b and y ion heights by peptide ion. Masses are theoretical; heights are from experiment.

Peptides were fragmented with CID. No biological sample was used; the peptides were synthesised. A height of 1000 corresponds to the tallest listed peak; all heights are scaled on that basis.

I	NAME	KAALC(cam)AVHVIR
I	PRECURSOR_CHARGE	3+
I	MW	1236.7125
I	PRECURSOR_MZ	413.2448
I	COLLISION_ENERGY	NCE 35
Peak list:
(136.092,20) <b3(2+)>
(175.119,90) <y1>
(200.139,10) <b2>
(262.669,310) <y4(2+)>
(271.176,10) <b3>
(272.649,20) <b5(2+)>
(288.203,120) <y2>
(308.168,30) <b6(2+)>
(312.203,60) <y5(2+)>
(347.722,30) <y6(2+)>
(357.702,30) <b7(2+)>
(384.261,40) <b4>
(387.271,250) <y3>
(426.231,80) <b8(2+)>
(427.737,150) <y7(2+)>
(475.766,50) <b9(2+)>
(484.279,150) <y8(2+)>
(519.797,420) <y9(2+)>
(524.330,420) <y4>
(532.308,40) <b10(2+)>
(544.291,20) <b5>
(555.316,1000) <y10(2+)>
(615.328,80) <b6>
(623.399,80) <y5>
(694.436,80) <y6>
(714.397,60) <b7>
(854.466,50) <y7>
END

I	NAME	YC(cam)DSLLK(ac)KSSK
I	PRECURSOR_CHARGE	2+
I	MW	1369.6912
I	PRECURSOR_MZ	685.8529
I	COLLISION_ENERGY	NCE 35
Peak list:
(234.145,50) <y2>
(310.192,10) <y5(2+)>
(321.177,240) <y3>
(324.101,220) <b2>
(366.734,20) <y6(2+)>
(439.128,280) <b3>
(449.272,260) <y4>
(461.721,10) <b7(2+)>
(466.792,100) <y8(2+)>
(524.306,120) <y9(2+)>
(525.768,20) <b8(2+)>
(526.160,80) <b4>
(569.284,20) <b9(2+)>
(604.321,610) <y10(2+)>
(612.800,40) <b10(2+)>
(619.377,570) <y5>
(639.244,80) <b5>
(732.461,570) <y6>
(752.328,70) <b6>
(845.545,190) <y7>
(922.434,180) <b7>
(932.578,770) <y8>
(1047.604,1000) <y9>
(1050.529,100) <b8>
(1137.561,150) <b9>
(1207.635,50) <y10>
(1224.593,160) <b10>
END

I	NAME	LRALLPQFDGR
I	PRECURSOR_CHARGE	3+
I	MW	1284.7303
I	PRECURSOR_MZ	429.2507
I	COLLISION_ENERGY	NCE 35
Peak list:
(232.140,30) <y2>
(247.622,30) <y4(2+)>
(270.192,70) <b2>
(284.202,40) <b5(2+)>
(332.729,60) <b6(2+)>
(341.230,40) <b3>
(347.167,60) <y3>
(360.177,1000) <y6(2+)>
(396.758,250) <b7(2+)>
(416.719,40) <y7(2+)>
(454.314,40) <b4>
(470.292,50) <b8(2+)>
(494.236,270) <y4>
(527.806,20) <b9(2+)>
(567.398,560) <b5>
(622.294,50) <y5>
(719.347,50) <y6>
(792.509,20) <b7>
END

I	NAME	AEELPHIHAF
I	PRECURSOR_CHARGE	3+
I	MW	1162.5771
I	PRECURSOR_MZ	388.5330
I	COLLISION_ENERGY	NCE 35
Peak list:
(166.086,210) <y1>
(201.087,250) <b2>
(237.123,40) <y2>
(312.666,60) <y5(2+)>
(330.130,20) <b3>
(339.166,40) <b6(2+)>
(361.193,230) <y6(2+)>
(374.182,40) <y3>
(417.735,70) <y7(2+)>
(464.238,100) <b8(2+)>
(482.256,1000) <y8(2+)>
(487.266,30) <y4>
(499.756,180) <b9(2+)>
(546.777,200) <y9(2+)>
(721.378,90) <y6>
END

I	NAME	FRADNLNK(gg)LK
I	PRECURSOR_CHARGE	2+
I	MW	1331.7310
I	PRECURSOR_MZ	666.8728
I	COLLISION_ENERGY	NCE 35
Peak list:
(260.197,160) <y2>
(302.646,60) <b5(2+)>
(304.177,170) <b2>
(359.188,40) <b6(2+)>
(375.214,80) <b3>
(416.209,30) <b7(2+)>
(422.256,20) <y6(2+)>
(479.769,60) <y7(2+)>
(490.241,1000) <b4>
(502.335,340) <y3>
(515.288,40) <y8(2+)>
(537.278,610) <b8(2+)>
(593.339,450) <y9(2+)>
(604.284,410) <b5>
(616.378,380) <y4>
(717.368,400) <b6>
(729.462,130) <y5>
(831.411,610) <b7>
(843.505,860) <y6>
(958.532,80) <y7>
(1029.569,220) <y8>
(1073.549,370) <b8>
(1185.670,90) <y9>
(1186.633,710) <b9>
END

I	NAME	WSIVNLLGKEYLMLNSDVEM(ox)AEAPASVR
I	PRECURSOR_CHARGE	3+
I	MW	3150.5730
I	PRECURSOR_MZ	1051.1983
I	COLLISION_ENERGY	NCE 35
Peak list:
(361.219,40) <y3>
(432.257,20) <y4>
(486.271,10) <b4>
(529.309,790) <y5>
(600.346,490) <y6>
(708.898,10) <b12(2+)>
(713.398,30) <b6>
(729.389,230) <y7>
(746.341,30) <y14(2+)>
(774.418,50) <b13(2+)>
(800.426,200) <y8>
(802.883,30) <y15(2+)>
(826.482,50) <b7>
(830.960,40) <b14(2+)>
(868.403,50) <y16(2+)>
(883.504,30) <b8>
(887.982,30) <b15(2+)>
(924.945,20) <y17(2+)>
(931.498,120) <b16(2+)>
(947.461,150) <y9>
(989.011,100) <b17(2+)>
(1006.477,30) <y18(2+)>
(1011.599,40) <b9>
(1038.545,90) <b18(2+)>
(1070.998,10) <y19(2+)>
(1076.504,190) <y10>
(1103.067,70) <b19(2+)>
(1135.046,30) <y20(2+)>
(1140.641,50) <b10>
(1163.556,70) <y21(2+)>
(1175.573,60) <y11>
(1176.584,150) <b20(2+)>
(1212.103,100) <b21(2+)>
(1220.098,70) <y22(2+)>
(1276.640,610) <y23(2+)>
(1290.599,80) <y12>
(1303.704,520) <b11>
(1312.143,1000) <b23(2+)>
(1333.662,20) <y24(2+)>
(1360.669,20) <b24(2+)>
(1377.631,70) <y13>
(1383.196,20) <y25(2+)>
(1396.188,40) <b25(2+)>
(1416.789,110) <b12>
(1439.704,70) <b26(2+)>
(1489.238,40) <b27(2+)>
(1491.674,60) <y14>
(1547.829,60) <b13>
(1604.758,20) <y15>
(1660.913,40) <b14>
(1774.956,20) <b15>
END

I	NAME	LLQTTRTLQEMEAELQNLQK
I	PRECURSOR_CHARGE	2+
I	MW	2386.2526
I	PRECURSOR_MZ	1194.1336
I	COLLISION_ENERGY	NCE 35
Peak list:
(388.255,30) <y3>
(456.282,20) <b4>
(502.298,210) <y4>
(557.329,20) <b5>
(592.835,80) <b10(2+)>
(602.306,30) <y10(2+)>
(630.357,140) <y5>
(666.827,20) <y11(2+)>
(713.430,160) <b6>
(722.877,70) <b12(2+)>
(730.856,40) <y12(2+)>
(743.441,430) <y6>
(758.395,90) <b13(2+)>
(787.398,20) <y13(2+)>
(814.478,140) <b7>
(822.917,40) <b14(2+)>
(837.922,30) <y14(2+)>
(872.484,290) <y7>
(879.459,70) <b15(2+)>
(915.973,20) <y15(2+)>
(927.562,460) <b8>
(943.521,600) <y8>
(966.496,90) <y16(2+)>
(1000.510,130) <b17(2+)>
(1017.020,110) <y17(2+)>
(1055.621,580) <b9>
(1057.052,510) <b18(2+)>
(1072.563,320) <y9>
(1081.050,160) <y18(2+)>
(1121.081,110) <b19(2+)>
(1137.592,180) <y19(2+)>
(1184.663,610) <b10>
(1203.604,120) <y10>
(1315.704,470) <b11>
(1332.646,240) <y11>
(1444.746,1000) <b12>
(1460.705,90) <y12>
(1515.784,400) <b13>
(1573.789,100) <y13>
(1644.826,950) <b14>
(1674.837,110) <y14>
(1757.910,540) <b15>
(1885.969,390) <b16>
(1931.985,10) <y16>
END

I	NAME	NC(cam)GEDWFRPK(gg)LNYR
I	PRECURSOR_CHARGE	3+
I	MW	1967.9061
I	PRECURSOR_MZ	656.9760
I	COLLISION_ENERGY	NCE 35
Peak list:
(275.081,110) <b2>
(332.102,10) <b3>
(452.754,80) <y6(2+)>
(461.145,30) <b4>
(530.804,200) <y7(2+)>
(533.214,60) <b8(2+)>
(565.309,20) <y4>
(576.172,50) <b5>
(581.740,10) <b9(2+)>
(604.338,230) <y8(2+)>
(697.378,330) <y9(2+)>
(702.809,10) <b10(2+)>
(754.891,330) <y10(2+)>
(762.251,20) <b6>
(807.447,20) <y5>
(819.413,160) <y11(2+)>
(847.924,1000) <y12(2+)>
(897.904,20) <b13(2+)>
(904.500,80) <y6>
(927.939,60) <y13(2+)>
END

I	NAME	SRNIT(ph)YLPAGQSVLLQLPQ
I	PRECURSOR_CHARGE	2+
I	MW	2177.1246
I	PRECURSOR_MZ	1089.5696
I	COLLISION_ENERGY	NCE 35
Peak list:
(357.213,80) <y3>
(471.267,50) <b4>
(485.272,30) <y4>
(598.356,20) <y5>
(641.303,10) <b11(2+)>
(684.819,20) <b12(2+)>
(711.440,100) <y6>
(734.353,20) <b13(2+)>
(790.895,10) <b14(2+)>
(810.508,20) <y7>
(815.345,260) <b6>
(847.437,30) <b15(2+)>
(897.540,30) <y8>
(911.467,200) <b16(2+)>
(928.429,1000) <b7>
(968.009,440) <b17(2+)>
(1016.535,30) <b18(2+)>
(1025.482,90) <b8>
(1046.054,30) <y18(2+)>
(1096.519,30) <b9>
(1153.658,50) <y11>
(1250.710,570) <y12>
(1281.599,90) <b11>
(1363.794,180) <y13>
(1368.631,10) <b12>
(1467.699,110) <b13>
(1580.783,130) <b14>
(1693.867,100) <b15>
(1821.926,160) <b16>
(1935.010,370) <b17>
END